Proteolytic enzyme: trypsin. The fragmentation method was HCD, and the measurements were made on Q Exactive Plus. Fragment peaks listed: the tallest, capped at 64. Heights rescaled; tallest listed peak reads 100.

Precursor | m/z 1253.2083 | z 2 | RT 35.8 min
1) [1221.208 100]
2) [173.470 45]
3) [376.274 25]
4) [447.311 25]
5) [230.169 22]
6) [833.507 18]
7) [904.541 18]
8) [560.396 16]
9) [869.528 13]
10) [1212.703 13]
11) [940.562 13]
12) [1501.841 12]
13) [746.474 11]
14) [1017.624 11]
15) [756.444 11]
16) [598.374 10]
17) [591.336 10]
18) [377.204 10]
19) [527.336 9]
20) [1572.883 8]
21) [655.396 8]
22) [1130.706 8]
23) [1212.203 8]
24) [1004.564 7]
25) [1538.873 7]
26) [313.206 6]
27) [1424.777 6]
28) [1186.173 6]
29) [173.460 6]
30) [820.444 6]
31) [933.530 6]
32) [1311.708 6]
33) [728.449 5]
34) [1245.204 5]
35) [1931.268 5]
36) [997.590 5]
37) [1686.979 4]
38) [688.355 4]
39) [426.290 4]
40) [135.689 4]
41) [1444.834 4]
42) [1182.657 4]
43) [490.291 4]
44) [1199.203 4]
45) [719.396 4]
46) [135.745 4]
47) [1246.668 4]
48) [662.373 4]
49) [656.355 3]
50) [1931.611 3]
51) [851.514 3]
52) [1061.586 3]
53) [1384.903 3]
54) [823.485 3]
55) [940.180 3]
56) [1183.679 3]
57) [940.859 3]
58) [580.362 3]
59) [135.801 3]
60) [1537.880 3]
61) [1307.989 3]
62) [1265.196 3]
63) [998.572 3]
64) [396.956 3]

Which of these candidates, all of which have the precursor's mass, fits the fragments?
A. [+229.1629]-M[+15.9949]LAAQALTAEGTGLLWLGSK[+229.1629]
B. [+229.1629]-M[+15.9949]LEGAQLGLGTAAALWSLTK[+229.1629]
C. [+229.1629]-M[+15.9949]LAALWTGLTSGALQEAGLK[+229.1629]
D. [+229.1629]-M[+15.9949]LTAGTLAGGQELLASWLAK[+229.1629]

D, which is [+229.1629]-M[+15.9949]LTAGTLAGGQELLASWLAK[+229.1629].

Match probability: 99%
Ions assigned: 1221.208 precursor-CH4SO++ | 376.274 y1 | 447.311 y2 | 230.169 tag ion | 833.507 y5 | 904.541 y6 | 560.396 y3 | 869.528 b7-CH4SO | 940.562 b8-CH4SO | 1501.841 y12 | 746.474 y4 | 1017.624 y7 | 756.444 b6-CH4SO | 598.374 b4-CH4SO | 591.336 b3 | 377.204 b1 | 527.336 b3-CH4SO | 1572.883 y13 | 655.396 b5-CH4SO | 1130.706 y8 | 1004.564 b8 | 820.444 b6 | 933.530 b7 | 1311.708 b12-CH4SO | 997.590 b9-CH4SO | 426.290 b2-CH4SO | 1444.834 y11 | 490.291 b2 | 719.396 b5 | 1246.668 b11 | 662.373 b4 | 1061.586 b9 | 1537.880 b14-CH4SO